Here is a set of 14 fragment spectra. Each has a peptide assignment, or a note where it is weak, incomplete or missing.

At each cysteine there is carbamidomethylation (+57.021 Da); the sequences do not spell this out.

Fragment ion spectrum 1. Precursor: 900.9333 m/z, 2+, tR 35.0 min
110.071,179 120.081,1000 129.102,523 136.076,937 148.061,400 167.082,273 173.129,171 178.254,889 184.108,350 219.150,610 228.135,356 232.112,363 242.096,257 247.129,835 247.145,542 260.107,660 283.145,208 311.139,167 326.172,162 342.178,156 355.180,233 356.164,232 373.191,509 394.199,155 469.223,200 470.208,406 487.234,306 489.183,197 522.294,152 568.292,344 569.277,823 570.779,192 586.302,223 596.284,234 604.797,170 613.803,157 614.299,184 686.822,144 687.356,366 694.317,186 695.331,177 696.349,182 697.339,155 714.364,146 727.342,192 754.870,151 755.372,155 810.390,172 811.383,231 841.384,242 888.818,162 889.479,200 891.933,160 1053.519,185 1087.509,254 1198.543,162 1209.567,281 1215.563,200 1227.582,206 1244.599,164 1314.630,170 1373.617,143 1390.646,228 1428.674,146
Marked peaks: 120.081 imm(F); 136.076 imm(Y); 247.129 y2; 569.277 b5-NH3; 260.107 b2; 219.150 internal FV-CO; 247.145 internal FV; 373.191 b3; 470.208 b4-NH3; 148.061 y1; 232.112 a2; 228.135 internal LN; 568.292 b5-H2O; 487.234 b4; 242.096 b2-H2O; 1087.509 y9; 355.180 b3-H2O; 356.164 b3-NH3; 811.383 b7-NH3; 1390.646 b12-NH3; 586.302 b5; 283.145 internal YF-CO; 1227.582 b11-NH3; 1215.563 y10; 469.223 b4-H2O; 570.779 b10-NH3^2; 1053.519 b9-NH3; 614.299 b11-NH3^2; 696.349 b6-H2O; 695.331 b12-H2O^2; 810.390 b7-H2O; 1314.630 y11; 311.139 internal YF; 1244.599 b11; 1198.543 y10-NH3; 891.933 p-H2O^2; 613.803 b11-H2O^2; 342.178 internal NVQ; 394.199 y3; 697.339 b6-NH3; 1428.674 y12; 714.364 b6
Match: QMLNVQNKNSSYFVE (prob. 99%)
Precursor error: +0.5 ppm
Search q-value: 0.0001
Precursor neutral mass: 1799.852 Da

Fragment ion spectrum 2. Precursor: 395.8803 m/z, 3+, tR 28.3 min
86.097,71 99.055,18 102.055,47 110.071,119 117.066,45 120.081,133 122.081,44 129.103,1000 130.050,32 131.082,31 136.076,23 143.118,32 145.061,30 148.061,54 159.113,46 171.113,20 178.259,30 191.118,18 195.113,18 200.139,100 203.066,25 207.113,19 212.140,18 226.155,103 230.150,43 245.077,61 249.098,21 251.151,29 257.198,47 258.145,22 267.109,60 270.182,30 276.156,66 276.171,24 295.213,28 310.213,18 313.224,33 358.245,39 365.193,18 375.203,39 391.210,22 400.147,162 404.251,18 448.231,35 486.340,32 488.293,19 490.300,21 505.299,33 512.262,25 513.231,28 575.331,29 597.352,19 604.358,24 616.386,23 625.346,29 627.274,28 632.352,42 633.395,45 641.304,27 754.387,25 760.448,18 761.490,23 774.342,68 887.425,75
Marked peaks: 400.147 y3; 120.081 imm(F); 110.071 imm(H); 887.425 y7; 86.097 imm(L/I); 774.342 y6; 245.077 y2-H2O; 102.055 imm(E); 375.203 internal LFN; 313.224 internal AKL; 143.118 a2; 513.231 y4; 627.274 y5; 512.262 internal FNIH; 171.113 b2; 365.193 internal NIH
Match: VAKLFNIHED (prob. 99%)
Precursor error: +0.1 ppm
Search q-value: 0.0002
From protein: Apoptosis-inducing factor 1, mitochondrial (AIFM1, O95831)
Precursor neutral mass: 1184.619 Da

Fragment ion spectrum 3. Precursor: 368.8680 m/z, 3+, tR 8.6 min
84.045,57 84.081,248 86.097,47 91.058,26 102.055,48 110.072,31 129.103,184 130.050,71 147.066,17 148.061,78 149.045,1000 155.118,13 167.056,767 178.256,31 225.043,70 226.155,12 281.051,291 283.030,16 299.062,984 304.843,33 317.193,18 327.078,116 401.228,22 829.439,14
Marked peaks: 84.081 imm(K-NH3); 148.061 y1; 130.050 y1-H2O; 84.045 imm(E-H2O); 102.055 imm(E); 86.097 imm(L/I)
Match: KASKDKEGLE (prob. 60%)
Precursor neutral mass: 1103.582 Da

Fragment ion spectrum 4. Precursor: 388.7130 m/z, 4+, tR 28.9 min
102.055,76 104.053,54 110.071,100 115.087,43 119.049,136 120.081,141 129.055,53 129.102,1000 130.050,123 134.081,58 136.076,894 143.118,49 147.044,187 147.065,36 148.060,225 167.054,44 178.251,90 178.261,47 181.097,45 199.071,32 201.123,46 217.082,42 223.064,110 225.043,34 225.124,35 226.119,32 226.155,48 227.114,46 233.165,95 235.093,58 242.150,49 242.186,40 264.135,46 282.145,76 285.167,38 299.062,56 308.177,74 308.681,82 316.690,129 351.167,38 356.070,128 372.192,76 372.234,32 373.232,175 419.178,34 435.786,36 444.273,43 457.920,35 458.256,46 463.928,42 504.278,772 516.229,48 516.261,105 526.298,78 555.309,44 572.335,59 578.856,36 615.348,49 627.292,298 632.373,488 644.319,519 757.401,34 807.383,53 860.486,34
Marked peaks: 136.076 imm(Y); 504.278 y4; 632.373 y5; 148.060 y1; 373.232 y6^2; 316.690 y5^2; 130.050 y1-H2O; 516.261 internal RLMD; 102.055 imm(E); 308.177 y5-NH3^2; 104.053 imm(M); 807.383 b6; 615.348 y5-NH3; 264.135 a2; 242.186 internal IK; 285.167 internal QR; 860.486 y7; 372.234 internal KSR
Match: YQRLMDIKSRLE (prob. 90%)
Precursor error: -0.6 ppm
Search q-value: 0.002
From protein: Keratin, type I cytoskeletal 19 (KRT19, P08727)
Precursor neutral mass: 1550.823 Da

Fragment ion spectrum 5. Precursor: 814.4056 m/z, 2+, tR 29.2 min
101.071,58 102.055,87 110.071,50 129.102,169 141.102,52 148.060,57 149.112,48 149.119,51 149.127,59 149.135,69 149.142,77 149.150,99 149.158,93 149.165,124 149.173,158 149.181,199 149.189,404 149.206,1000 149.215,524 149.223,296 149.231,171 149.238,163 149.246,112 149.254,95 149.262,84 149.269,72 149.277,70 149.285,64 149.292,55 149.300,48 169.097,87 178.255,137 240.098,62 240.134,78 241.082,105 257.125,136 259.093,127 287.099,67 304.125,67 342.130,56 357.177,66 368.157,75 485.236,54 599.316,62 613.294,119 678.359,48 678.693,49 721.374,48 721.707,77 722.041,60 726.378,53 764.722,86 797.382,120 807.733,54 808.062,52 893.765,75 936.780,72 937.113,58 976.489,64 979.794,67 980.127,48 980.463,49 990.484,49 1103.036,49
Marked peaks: 613.294 b5; 304.125 y3; 287.099 y3-NH3; 357.177 b3; 101.071 imm(Q); 485.236 b4; 726.378 b6
Match: IDQQQLTQQQLNGN (prob. 90%)
Precursor error: +0.3 ppm
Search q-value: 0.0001
From protein: PHD finger protein 6 (PHF6, Q8IWS0)
Precursor neutral mass: 1626.797 Da

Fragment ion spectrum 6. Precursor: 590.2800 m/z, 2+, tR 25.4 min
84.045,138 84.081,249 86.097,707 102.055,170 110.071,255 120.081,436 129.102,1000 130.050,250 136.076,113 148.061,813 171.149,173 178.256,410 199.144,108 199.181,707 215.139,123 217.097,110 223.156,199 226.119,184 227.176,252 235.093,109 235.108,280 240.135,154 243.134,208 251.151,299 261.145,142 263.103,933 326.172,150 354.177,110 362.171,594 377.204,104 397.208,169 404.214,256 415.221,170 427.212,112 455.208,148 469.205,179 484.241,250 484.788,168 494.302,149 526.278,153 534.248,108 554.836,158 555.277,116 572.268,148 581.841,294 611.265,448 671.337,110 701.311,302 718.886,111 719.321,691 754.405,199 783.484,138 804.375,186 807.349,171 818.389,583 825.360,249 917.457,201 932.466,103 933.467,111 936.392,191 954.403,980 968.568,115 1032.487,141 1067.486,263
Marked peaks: 263.103 b2; 148.061 y1; 719.321 y7; 362.171 b3; 818.389 y8; 120.081 imm(F); 701.311 y7-H2O; 235.108 a2; 404.214 y4; 130.050 y1-H2O; 84.081 imm(K-NH3); 917.457 y9; 102.055 imm(E); 572.268 b5-H2O; 84.045 imm(E-H2O)
Match: FDVVEGEKGAE (prob. 99%)
Precursor error: -0.1 ppm
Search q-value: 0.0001
Precursor neutral mass: 1178.545 Da

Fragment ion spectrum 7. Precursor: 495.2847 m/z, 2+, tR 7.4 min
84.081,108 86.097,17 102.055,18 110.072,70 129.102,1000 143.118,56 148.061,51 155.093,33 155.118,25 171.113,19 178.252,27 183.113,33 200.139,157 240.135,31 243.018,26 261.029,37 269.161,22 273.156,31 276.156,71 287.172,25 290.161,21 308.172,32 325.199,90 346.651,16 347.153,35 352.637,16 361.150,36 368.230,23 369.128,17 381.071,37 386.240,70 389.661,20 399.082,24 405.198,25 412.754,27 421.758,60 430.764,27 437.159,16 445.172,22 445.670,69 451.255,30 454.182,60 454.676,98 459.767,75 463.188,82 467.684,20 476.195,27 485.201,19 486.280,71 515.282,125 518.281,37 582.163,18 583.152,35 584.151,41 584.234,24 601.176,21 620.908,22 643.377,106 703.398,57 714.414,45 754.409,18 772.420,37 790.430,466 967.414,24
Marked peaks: 790.430 y7; 200.139 b2; 84.081 imm(K-NH3); 459.767 y8^2; 486.280 p-H2O^2; 276.156 y2; 386.240 internal SGKL; 421.758 b8^2; 703.398 y6; 148.061 y1; 714.414 b7; 518.281 y4; 772.420 y7-H2O; 183.113 b2-NH3; 273.156 internal KSG; 451.255 y8-NH3^2; 412.754 b8-H2O^2; 287.172 b3; 405.198 y3; 269.161 b3-H2O; 102.055 imm(E); 86.097 imm(L/I)
Match: AKSGKLEKE (prob. 99%)
Precursor error: -0.5 ppm
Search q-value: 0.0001
From protein: Probable ATP-dependent RNA helicase DDX27 (DDX27, Q96GQ7)
Precursor neutral mass: 988.555 Da

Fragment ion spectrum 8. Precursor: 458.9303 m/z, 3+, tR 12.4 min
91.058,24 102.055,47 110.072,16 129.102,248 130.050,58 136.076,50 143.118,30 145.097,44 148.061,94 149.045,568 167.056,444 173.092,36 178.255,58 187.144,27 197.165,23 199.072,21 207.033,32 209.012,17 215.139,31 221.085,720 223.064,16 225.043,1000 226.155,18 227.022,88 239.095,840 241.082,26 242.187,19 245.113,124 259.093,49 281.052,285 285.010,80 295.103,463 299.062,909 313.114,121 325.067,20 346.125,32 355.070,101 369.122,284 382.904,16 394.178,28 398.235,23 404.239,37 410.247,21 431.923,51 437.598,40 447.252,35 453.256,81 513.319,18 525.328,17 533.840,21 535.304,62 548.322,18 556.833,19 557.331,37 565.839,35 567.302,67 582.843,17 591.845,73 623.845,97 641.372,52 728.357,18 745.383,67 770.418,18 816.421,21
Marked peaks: 245.113 y2; 623.845 y10^2; 148.061 y1; 453.256 p-NH3^3; 591.845 y10-CH4SO^2; 567.302 y9^2; 745.383 y6; 535.304 y9-CH4SO^2; 130.050 y1-H2O; 102.055 imm(E); 437.598 p-CH4SO^3; 557.331 b9-NH3^2; 565.839 b9^2; 556.833 b9-H2O^2; 242.187 b2; 728.357 y6-NH3; 513.319 b8-H2O^2
Match: KLKM[+15.9949]LRKESPE (prob. 90%)
Precursor error: -0.7 ppm
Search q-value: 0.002
From protein: Something about silencing protein 10 (UTP3, Q9NQZ2)
Precursor neutral mass: 1373.769 Da

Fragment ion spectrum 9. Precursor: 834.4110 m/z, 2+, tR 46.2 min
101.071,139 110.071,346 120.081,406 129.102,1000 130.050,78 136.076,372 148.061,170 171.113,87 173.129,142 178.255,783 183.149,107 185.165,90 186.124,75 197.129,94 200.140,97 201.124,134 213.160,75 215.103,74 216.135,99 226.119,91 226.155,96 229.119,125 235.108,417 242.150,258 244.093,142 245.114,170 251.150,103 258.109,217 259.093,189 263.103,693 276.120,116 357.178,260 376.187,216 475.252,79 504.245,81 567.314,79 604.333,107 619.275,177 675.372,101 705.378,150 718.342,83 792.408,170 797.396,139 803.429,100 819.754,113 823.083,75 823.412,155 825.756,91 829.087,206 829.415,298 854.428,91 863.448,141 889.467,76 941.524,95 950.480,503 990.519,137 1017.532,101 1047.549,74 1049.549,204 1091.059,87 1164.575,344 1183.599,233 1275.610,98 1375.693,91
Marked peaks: 263.103 b2; 950.480 y9; 235.108 a2; 120.081 imm(F); 1164.575 y11; 357.178 internal LQD; 258.109 y2-H2O; 376.187 b3; 1049.549 y10; 259.093 y2-NH3; 619.275 b5; 792.408 y7; 148.061 y1; 705.378 y6; 863.448 y8; 101.071 imm(Q); 276.120 y2; 604.333 y5; 1275.610 y12-NH3; 718.342 b6; 504.245 b4; 130.050 y1-H2O
Match: DFLQDVSASTKSLQE (prob. 99%)
Precursor error: +1.5 ppm
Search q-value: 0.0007
From protein: Poly [ADP-ribose] polymerase 1 (PARP1, P09874)
Precursor neutral mass: 1666.807 Da

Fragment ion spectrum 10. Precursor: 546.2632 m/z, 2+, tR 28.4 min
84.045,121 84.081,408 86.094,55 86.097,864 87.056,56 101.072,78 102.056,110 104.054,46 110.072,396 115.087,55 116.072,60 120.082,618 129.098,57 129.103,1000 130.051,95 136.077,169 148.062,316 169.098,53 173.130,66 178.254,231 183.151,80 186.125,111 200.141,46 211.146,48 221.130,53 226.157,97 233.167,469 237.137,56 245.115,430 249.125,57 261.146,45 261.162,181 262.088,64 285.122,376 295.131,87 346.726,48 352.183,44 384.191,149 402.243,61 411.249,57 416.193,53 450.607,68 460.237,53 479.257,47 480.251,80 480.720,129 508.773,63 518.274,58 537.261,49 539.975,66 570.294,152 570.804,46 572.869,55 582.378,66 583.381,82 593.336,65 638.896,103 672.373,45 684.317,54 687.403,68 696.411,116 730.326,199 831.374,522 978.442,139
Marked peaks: 86.097 imm(L/I); 120.082 imm(F); 831.374 y7; 233.167 a2; 110.072 imm(H); 285.122 y2; 148.062 y1; 730.326 y6; 261.162 b2; 570.294 y5; 384.191 y3; 978.442 y8; 480.720 y8-H2O^2; 84.045 imm(E-H2O); 102.056 imm(E); 130.051 y1-H2O; 262.088 internal TC; 249.125 internal FT; 237.137 internal VH; 221.130 internal FT-CO; 416.193 y7^2; 537.261 p-H2O^2
Match: IFTCSVVHE (prob. 99%)
Precursor error: +0.1 ppm
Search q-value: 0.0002
Precursor neutral mass: 1090.512 Da

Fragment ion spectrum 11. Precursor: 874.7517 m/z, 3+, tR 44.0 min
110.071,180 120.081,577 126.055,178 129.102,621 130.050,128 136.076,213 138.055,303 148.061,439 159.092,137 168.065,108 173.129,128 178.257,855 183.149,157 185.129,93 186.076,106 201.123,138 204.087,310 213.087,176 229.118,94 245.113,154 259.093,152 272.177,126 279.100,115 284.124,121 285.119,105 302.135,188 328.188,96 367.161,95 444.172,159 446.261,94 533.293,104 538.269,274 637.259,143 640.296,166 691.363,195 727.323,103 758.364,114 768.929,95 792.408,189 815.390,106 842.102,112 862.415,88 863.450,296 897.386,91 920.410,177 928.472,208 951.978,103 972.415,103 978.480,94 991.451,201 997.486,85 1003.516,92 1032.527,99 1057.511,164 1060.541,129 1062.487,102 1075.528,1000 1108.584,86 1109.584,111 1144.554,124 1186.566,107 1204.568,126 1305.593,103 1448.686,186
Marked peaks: 1075.528 y11; 120.081 imm(F); 148.061 y1; 863.450 y9; 538.269 y11^2; 691.363 y7; 792.408 y8; 640.296 b7-H2O; 1057.511 y11-H2O; 444.172 b5; 130.050 y1-H2O; 1204.568 y12; 284.124 internal PDA; 1186.566 y12-H2O; 533.293 y5; 1305.593 b14; 727.323 b8-H2O; 446.261 y4; 978.480 y10
Match: ADAGETLSSTGPFALEPDATGTSKGIE (prob. 90%)
Precursor error: -0.4 ppm
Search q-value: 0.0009
From protein: Protein SON (SON, P18583)
Precursor neutral mass: 2621.233 Da

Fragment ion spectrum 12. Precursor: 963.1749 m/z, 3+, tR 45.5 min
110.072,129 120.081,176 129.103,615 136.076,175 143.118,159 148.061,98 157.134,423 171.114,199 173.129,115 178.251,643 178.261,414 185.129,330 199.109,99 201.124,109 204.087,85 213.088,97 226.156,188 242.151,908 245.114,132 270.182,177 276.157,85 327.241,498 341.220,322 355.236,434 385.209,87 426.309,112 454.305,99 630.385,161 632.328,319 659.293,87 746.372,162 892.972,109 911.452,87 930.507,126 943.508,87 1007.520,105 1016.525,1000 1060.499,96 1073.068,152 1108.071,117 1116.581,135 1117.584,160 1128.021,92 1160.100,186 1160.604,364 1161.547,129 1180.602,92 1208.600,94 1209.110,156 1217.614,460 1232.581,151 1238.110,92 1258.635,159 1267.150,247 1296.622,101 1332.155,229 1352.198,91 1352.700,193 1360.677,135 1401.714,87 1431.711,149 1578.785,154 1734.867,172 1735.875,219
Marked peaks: 1016.525 y20^2; 242.151 b3; 327.241 a4; 1217.614 y24^2; 355.236 b4; 157.134 a2; 1160.604 y23^2+i; 185.129 b2; 632.328 y6; 1267.150 y25^2; 1735.875 y17+i; 171.114 internal IG; 1352.700 y27^2+i; 226.156 internal PK; 1160.100 y23^2; 270.182 internal GLV; 120.081 imm(F); 1734.867 y17; 746.372 y7; 1258.635 y25-NH3^2; 143.118 internal IG-CO; 1209.110 y24-NH3^2; 1578.785 y15; 1073.068 y21^2; 1232.581 y12; 1431.711 y14; 1116.581 y22^2; 1360.677 y13; 1161.547 y11; 1108.071 y22-NH3^2; 173.129 internal SL-CO; 426.309 a5; 201.124 internal SL; 1007.520 y20-H2O^2; 199.109 internal PT; 454.305 b5; 148.061 y1; 1060.499 y10; 1208.600 y24-H2O^2; 1352.198 y27^2; 385.209 internal GLVD
Match: AIGLVDSSLPTVGVFAKATAQDNPKSATE (prob. 99%)
Precursor error: +1.9 ppm
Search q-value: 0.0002
From protein: Apoptosis-inducing factor 1, mitochondrial (AIFM1, O95831)
Precursor neutral mass: 2886.503 Da

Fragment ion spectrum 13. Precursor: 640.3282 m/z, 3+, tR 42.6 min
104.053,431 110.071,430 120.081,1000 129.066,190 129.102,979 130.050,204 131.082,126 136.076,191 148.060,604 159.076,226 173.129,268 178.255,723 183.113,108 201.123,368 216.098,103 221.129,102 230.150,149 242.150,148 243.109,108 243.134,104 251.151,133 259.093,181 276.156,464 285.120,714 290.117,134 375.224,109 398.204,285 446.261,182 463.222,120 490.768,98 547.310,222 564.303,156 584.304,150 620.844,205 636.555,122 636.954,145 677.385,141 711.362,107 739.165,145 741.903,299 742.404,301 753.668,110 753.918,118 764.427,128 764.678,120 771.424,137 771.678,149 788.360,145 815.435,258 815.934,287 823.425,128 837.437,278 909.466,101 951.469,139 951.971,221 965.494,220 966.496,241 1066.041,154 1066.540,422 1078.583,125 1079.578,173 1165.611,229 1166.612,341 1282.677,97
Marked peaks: 120.081 imm(F); 148.060 y1; 104.053 imm(M); 110.071 imm(H); 742.404 y13^2+i; 741.903 y13^2; 815.934 y14^2+i; 815.435 y14^2; 159.076 b2; 130.050 y1-H2O; 259.093 y2-H2O; 290.117 b3; 131.082 a2; 909.466 y16^2; 1282.677 y11
Match: TGMFSLSTIRGHQLLEE (prob. 90%)
Precursor error: +0.5 ppm
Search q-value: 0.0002
From protein: pre-rRNA 2'-O-ribose RNA methyltransferase FTSJ3 (FTSJ3, Q8IY81)
Precursor neutral mass: 1917.963 Da

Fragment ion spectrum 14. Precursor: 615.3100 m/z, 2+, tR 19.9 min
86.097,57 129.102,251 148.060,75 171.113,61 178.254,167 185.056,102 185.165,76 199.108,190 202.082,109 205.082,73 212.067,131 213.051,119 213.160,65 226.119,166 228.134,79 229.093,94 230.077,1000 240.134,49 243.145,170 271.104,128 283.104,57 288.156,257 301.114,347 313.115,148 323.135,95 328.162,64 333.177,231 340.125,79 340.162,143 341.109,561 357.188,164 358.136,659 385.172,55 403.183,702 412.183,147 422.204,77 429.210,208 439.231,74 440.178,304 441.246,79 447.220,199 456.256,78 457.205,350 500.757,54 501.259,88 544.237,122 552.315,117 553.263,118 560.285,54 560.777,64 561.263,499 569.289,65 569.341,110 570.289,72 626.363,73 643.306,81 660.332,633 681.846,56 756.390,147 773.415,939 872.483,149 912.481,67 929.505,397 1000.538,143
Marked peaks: 230.077 b2; 773.415 y7; 358.136 b4; 660.332 y6; 341.109 b4-NH3; 561.263 y5; 929.505 y9; 457.205 b5; 301.114 b3; 440.178 b5-NH3; 333.177 y3; 429.210 y4-H2O; 447.220 y4; 243.145 internal NK; 357.188 internal NNK; 872.483 y8; 756.390 y7-NH3; 1000.538 y10; 212.067 b2-H2O; 544.237 y5-NH3; 213.051 b2-NH3; 553.263 b6-NH3; 202.082 a2; 229.093 internal NN; 643.306 y6-NH3; 441.246 internal IVNN; 228.134 internal AGV; 340.125 b4-H2O; 456.256 internal VNNK; 185.165 internal VI-CO; 148.060 y1; 205.082 y2; 570.289 b6; 912.481 y9-NH3; 213.160 internal VI; 328.162 internal VNN; 283.104 b3-H2O; 86.097 imm(L/I)
Match: DNAGVIVNNKGE (prob. 99%)
Precursor error: +0.5 ppm
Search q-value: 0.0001
From protein: Large ribosomal subunit protein uL14 (RPL23, P62829)
Precursor neutral mass: 1228.605 Da

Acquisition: This one is from Homo sapiens. HA/SBP-tagged ACAD10 affinity-purified from HepG2 lysate with anti-HA or streptavidin beads; S-Trap digestion with trypsin/LysC; nano-LC reversed-phase C18 gradient; Orbitrap Fusion Lumos DDA with HCD, Orbitrap MS1/MS2; Proteome Discoverer Sequest search. Measured on Orbitrap Fusion Lumos (HCD).